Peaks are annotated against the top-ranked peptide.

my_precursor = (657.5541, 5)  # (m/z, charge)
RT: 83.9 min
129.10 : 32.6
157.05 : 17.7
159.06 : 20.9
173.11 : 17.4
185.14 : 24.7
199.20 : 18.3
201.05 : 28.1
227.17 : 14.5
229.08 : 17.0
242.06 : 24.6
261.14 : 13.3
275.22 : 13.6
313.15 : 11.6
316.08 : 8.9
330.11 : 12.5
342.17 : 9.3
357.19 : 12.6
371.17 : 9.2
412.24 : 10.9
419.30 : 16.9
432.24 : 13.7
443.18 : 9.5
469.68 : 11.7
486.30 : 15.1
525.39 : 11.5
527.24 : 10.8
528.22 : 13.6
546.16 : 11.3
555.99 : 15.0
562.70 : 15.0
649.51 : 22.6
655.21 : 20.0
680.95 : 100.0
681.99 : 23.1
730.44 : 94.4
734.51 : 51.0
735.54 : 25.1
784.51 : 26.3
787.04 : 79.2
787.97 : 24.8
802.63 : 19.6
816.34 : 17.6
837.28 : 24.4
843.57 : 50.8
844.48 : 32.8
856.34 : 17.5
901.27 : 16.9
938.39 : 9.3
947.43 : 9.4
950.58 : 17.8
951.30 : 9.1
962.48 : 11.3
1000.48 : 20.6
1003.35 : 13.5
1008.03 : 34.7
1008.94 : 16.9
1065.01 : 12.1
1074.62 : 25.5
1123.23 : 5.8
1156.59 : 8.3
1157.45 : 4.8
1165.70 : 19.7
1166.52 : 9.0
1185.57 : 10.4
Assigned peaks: y1-H2O at 129.10, y2 at 275.22, b4 at 412.24, b5 at 527.24, b7 at 655.21, y12++ at 680.95, y6 at 730.44, y14++ at 787.04, y15++ at 843.57, b17++ at 856.34, y17++ at 950.58, b19++ at 962.48, y18++ at 1008.03, y19++ at 1065.01, b22-H2O++ at 1074.62, b12 at 1156.59, b12 iso1 at 1157.45, y21++ at 1165.70
First choice: VALQDAGLSVSDIDDVILVGGQTRMPMVQKK, probability 90%
Chemical formula: C141H243N39O46S2
Theoretical neutral mass: 3282.7316 Da
Error: +0.8 ppm
Bonds covered: 12 of 30
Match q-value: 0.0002
Precursor neutral mass: 3282.734 Da
Order taken from the database: V1-Q4, A6-G7, L8-V10, S11-D12, D15-V16, L18-V19, G20-M25, P26-Q29

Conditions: The sample was digested using trypsin. Precursors were fragmented using HCD; instrument: Orbitrap Fusion. Fragments were measured at unit resolution, so match them within 0.5 m/z.